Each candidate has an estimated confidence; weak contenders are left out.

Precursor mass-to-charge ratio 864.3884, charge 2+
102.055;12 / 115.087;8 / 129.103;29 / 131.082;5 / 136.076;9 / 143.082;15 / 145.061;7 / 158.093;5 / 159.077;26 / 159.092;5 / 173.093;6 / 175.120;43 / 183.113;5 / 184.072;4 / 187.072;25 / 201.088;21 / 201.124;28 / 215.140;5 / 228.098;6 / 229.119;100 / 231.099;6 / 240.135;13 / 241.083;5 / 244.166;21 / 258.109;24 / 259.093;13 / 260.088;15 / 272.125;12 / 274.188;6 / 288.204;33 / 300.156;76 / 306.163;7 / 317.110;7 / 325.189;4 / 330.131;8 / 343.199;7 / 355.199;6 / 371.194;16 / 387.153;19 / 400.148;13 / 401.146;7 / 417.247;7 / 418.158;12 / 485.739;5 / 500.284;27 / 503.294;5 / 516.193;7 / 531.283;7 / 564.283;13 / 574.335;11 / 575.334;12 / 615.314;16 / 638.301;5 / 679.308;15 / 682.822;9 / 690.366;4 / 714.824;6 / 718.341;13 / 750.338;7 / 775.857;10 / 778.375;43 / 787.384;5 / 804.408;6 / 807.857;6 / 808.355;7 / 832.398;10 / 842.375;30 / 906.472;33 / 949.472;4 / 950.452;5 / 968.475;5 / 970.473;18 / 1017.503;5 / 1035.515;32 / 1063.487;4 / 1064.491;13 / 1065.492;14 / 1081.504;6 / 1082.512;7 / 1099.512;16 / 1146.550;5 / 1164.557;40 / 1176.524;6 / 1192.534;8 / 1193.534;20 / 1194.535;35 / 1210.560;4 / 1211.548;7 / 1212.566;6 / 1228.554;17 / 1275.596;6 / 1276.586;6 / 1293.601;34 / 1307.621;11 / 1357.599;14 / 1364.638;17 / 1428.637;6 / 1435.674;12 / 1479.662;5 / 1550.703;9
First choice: IDAAEEEKYDM(+15.99)EIR
Match confidence: high
Modified residues: oxidation on M11 | Formula: C72H114N18O29S | Precursor mass error: -5.6 ppm | Precursor neutral mass: 1726.762 Da | Stretches of unproven order: none
Annotation:
102.055 immonium E
136.076 immonium Y
158.093 y1-NH3
175.120 y1
201.124 a2
229.119 b2
258.109 internal-DAA
272.125 internal-AAE
288.204 y2
300.156 b3
330.131 internal-AEE
343.199 a4
371.194 b4
387.153 internal-DAAE
417.247 y3
485.739 y7 2+
500.284 y4-CH4SO
564.283 y4
615.314 y5-CH4SO
679.308 y5
682.822 y11-CH4SO 2+
714.824 y11 2+
718.341 y12-CH4SO 2+
750.338 y12 2+
775.857 y13-CH4SO 2+
778.375 y6-CH4SO
807.857 y13 2+
808.355 y13 2+ iso1
832.398 precursor-CH4SO 2+
842.375 y6
906.472 y7-CH4SO
970.473 y7
1035.515 y8-CH4SO
1081.504 y8-H2O
1082.512 y8-H2O iso1
1099.512 y8
1164.557 y9-CH4SO
1228.554 y9
1293.601 y10-CH4SO
1357.599 y10
1364.638 y11-CH4SO
1428.637 y11
1435.674 y12-CH4SO
1550.703 y13-CH4SO

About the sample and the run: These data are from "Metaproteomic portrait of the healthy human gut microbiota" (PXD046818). Re-analysis of ten public label-free fecal metaproteomics datasets from healthy adults across several countries, aiming to define core and variable gut microbial functions and taxon contributions to metabolic pathways. Results are rank-based or averaged across datasets because preparation and analytical methods differ. Sample details: organism: human gut metagenome; material: feces; clinical group: healthy. Protein cleavage by trypsin. Instrument and fragmentation method: orbitrap, HCD.